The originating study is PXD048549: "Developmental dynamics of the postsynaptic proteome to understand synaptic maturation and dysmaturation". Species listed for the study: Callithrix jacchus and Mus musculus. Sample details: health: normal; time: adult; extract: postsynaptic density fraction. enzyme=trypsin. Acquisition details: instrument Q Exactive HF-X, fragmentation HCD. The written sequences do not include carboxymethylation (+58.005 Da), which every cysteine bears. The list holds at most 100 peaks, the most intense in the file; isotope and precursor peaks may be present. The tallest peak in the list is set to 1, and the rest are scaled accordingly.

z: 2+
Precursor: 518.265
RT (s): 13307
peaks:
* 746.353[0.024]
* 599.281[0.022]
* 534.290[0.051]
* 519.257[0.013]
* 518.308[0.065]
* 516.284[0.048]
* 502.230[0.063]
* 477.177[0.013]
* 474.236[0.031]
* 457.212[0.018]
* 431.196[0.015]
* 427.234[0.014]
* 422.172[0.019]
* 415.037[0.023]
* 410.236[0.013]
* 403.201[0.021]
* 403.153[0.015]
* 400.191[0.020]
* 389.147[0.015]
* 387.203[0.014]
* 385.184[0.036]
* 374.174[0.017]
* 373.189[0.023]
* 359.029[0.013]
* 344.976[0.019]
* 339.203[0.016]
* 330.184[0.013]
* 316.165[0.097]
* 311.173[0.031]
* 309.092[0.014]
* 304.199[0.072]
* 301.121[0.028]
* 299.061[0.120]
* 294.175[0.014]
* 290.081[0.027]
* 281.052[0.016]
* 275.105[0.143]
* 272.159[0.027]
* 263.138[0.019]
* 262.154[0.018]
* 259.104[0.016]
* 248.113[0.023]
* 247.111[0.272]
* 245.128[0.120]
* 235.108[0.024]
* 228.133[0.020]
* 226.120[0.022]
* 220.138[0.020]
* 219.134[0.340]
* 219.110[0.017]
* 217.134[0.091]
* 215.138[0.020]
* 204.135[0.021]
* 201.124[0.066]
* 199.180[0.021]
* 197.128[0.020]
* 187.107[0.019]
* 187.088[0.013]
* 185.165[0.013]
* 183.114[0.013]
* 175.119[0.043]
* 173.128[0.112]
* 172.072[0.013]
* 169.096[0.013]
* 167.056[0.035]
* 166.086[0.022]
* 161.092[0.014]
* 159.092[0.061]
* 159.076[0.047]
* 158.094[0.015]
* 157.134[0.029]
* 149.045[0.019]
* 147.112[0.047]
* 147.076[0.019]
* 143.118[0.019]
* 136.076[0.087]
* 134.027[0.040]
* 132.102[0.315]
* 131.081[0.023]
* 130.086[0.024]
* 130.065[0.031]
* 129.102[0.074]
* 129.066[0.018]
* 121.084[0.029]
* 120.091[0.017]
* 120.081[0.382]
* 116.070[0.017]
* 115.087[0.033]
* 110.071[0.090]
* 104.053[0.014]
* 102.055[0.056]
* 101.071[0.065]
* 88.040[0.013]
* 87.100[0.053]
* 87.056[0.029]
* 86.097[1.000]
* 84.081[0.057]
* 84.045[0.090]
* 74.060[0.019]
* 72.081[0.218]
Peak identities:
V immonium 72.081
L/I immonium 86.097
L/I immonium isotope 87.100
int. GA-CO 101.071
F immonium 120.081
F immonium isotope 121.084
int. GA 129.066
int. AS-CO 131.081
y1 132.102
a1 134.027
int. AS 159.076
int. AP 169.096
y2-H2O 201.124
int. PF-CO 217.134
y2 219.134
y2 isotope 220.138
int. GAP 226.120
int. VGA 228.133
int. PF 245.128
a2 247.111
a2 isotope 248.113
y3-H2O 272.159
b2 275.105
int. APF 316.165
int. GAPF 373.189
b3 374.174
int. APFA 387.203
a4 403.201
b4 431.196
a5 474.236
b5 502.230
y5-H2O 516.284
y5 534.290
b6 599.281
b7 746.353
What it could be:
- CLVGAPFASL (0.99)
Mods: only the fixed ones | Molecular formula: C47H74N10O14S | Calculated mass: 1034.5107 Da | Intensity explained: 66% | Bonds covered: 8 of 9 | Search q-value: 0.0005 | Precursor neutral mass: 1034.515 Da | Termini: one end was not made by the enzyme